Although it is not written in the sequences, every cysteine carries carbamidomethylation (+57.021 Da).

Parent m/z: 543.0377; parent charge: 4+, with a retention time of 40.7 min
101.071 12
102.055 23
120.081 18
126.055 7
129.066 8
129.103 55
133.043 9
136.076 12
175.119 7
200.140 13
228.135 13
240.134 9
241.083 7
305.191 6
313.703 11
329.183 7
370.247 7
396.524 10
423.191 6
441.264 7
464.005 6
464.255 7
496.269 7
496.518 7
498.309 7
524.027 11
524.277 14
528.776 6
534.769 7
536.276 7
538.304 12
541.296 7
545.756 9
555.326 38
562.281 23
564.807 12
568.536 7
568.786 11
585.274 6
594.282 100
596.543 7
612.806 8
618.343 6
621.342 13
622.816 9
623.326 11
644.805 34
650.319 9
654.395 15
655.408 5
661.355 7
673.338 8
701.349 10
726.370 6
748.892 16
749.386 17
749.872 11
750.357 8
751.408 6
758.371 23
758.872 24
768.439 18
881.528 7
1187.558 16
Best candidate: KQLQGVNLTPCEKHIM(ox)EK 99%
Modified residues: oxidation on M16
Cleavages seen: 11 of 17
Fragment ions: imm Q = 101.071, imm E = 102.055, b2-H2O++ = 120.081, y1-H2O = 129.103, imm C(cam) = 133.043, internal NL-CO = 200.140, internal NL = 228.135, b2-NH3 = 240.134, internal NLT = 329.183, b3 = 370.247, y9+++ = 396.524, y3 = 423.191, b8++ = 441.264, b4 = 498.309, y4 = 536.276, b5-NH3 = 538.304, y8++ = 545.756, b5 = 555.326, y9-CH4SO++ = 562.281, y9-H2O++ = 585.274, y9++ = 594.282, y10-CH4SO++ = 612.806, y10++ = 644.805, b6 = 654.395, y5 = 673.338, y11++ = 701.349, y12-CH4SO++ = 726.370, b7-NH3 = 751.408, y12++ = 758.371, y12++ iso1 = 758.872, b7 = 768.439, b8 = 881.528, y9 = 1187.558

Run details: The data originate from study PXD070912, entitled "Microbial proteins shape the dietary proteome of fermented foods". The sample: material: tempeh; extract: SDS lysate, S-Trap tryptic peptides. Digestion: trypsin. The instrument was Orbitrap Exploris 480, and the fragmentation method was HCD.